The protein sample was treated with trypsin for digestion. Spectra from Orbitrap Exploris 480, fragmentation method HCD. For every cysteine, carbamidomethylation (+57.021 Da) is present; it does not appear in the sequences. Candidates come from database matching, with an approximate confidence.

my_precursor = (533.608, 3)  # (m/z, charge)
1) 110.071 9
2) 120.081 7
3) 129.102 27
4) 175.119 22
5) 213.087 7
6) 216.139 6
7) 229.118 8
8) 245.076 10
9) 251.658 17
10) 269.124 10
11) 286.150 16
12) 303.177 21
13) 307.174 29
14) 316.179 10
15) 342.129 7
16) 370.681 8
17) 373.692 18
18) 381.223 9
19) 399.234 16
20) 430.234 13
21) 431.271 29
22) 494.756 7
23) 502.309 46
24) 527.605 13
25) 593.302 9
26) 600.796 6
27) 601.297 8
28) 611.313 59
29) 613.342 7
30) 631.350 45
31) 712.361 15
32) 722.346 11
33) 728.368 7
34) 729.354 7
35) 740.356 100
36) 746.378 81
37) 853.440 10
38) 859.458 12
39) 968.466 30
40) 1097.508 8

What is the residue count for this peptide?
13 residues.

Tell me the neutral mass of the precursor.
1597.802 Da, which is the difference m/z − 1.00728 multiplied by 3.

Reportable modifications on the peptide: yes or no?
No, none to report.

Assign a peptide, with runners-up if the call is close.
ERIPDELDEAKQR, almost certain

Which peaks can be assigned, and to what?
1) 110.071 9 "n/a"
2) 120.081 7 "n/a"
3) 129.102 27 "n/a"
4) 175.119 22 "y1"
5) 213.087 7 "int. PD"
6) 216.139 6 "y3²⁺"
7) 229.118 8 "int. LD"
8) 245.076 10 "int. DE"
9) 251.658 17 "y4²⁺"
10) 269.124 10 "b2-NH3"
11) 286.150 16 "b2"
12) 303.177 21 "y2"
13) 307.174 29 "y5-H2O²⁺"
14) 316.179 10 "y5²⁺"
15) 342.129 7 "int. PDE"
16) 370.681 8 "b6²⁺"
17) 373.692 18 "y6²⁺"
18) 381.223 9 "b3-H2O"
19) 399.234 16 "b3"
20) 430.234 13 "y7²⁺"
21) 431.271 29 "y3"
22) 494.756 7 "y8²⁺"
23) 502.309 46 "y4"
24) 527.605 13 "precursor-H2O³⁺"
25) 593.302 9 "b5-H2O"
26) 600.796 6 "y10²⁺"
27) 601.297 8 "y10²⁺ M+1"
28) 611.313 59 "b5"
29) 613.342 7 "y5-H2O"
30) 631.350 45 "y5"
31) 712.361 15 "a6"
32) 722.346 11 "b6-H2O"
33) 728.368 7 "y6-H2O"
34) 729.354 7 "y6-NH3"
35) 740.356 100 "b6"
36) 746.378 81 "y6"
37) 853.440 10 "b7"
38) 859.458 12 "y7"
39) 968.466 30 "b8"
40) 1097.508 8 "b9"

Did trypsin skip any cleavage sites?
Yes, 2; the enzyme did not cut after R2 and K11.

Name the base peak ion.
m/z 740.356: b6, the first 6 residues (ERIPDE), charge 1+.